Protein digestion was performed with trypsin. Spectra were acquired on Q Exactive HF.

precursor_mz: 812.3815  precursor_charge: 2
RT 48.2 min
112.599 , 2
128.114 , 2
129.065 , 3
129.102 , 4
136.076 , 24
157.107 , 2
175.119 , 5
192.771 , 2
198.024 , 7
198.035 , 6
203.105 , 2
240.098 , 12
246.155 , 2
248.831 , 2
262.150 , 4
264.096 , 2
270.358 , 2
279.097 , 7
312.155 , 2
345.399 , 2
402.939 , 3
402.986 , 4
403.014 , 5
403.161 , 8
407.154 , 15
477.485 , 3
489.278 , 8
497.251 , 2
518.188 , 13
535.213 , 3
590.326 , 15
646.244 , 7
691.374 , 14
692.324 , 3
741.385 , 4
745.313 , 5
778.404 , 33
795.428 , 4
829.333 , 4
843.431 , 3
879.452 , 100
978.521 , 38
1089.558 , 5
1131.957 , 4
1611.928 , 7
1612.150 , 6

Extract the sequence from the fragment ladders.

At charge 2+, a precursor m/z of 812.3815 gives a neutral mass of 1622.748 Da.

y series, reading in from the C-terminus, initial value water plus a proton (19.018):
y1 175.119: +156.101 = R
y2 262.150: +87.031 = S
y? 489.278: +227.128 = a gap, perhaps A + R, or L/I + N, or Q + V
y? 590.326: +101.048 = T
y? 691.374: +101.048 = T
y? 778.404: +87.030 = S
y? 879.452: +101.048 = T
y? 978.521: +99.069 = V
Taking the last y ion from MH+ leaves 645.23 = a gap of unknown composition

b series read N-terminus first; origin at a proton (1.007):
b? 240.098: +239.091 = a gap of unknown composition
b? 403.161: +163.063 = Y
b? 518.188: +115.027 = D
b? 646.244: +128.056 = Q
b? 745.313: +99.069 = V

These singly charged ions give only part of the sequence: <239.091>YDQVTSTT<227.128>SR.

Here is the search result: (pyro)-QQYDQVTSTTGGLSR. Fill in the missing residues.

239.091 Da is (pyro)-QQ, whose residues add up to 239.091.
227.128 Da is GGL, whose residues add up to 227.127.
Peptide mass: 1622.754 Da (calculated).

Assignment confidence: 0.99
What each peak is: immonium Y = 136.076, y1-H2O = 157.107, y1 = 175.119, b2 = 240.098, y2 = 262.150, int YD = 279.097, b3 = 403.161, int QYD = 407.154, y5 = 489.278, b4 = 518.188, int QYDQ = 535.213, y6 = 590.326, b5 = 646.244, y7 = 691.374, b6 = 745.313, y8 = 778.404, b7-NH3 = 829.333, y9 = 879.452, y10 = 978.521, y11-NH3 = 1089.558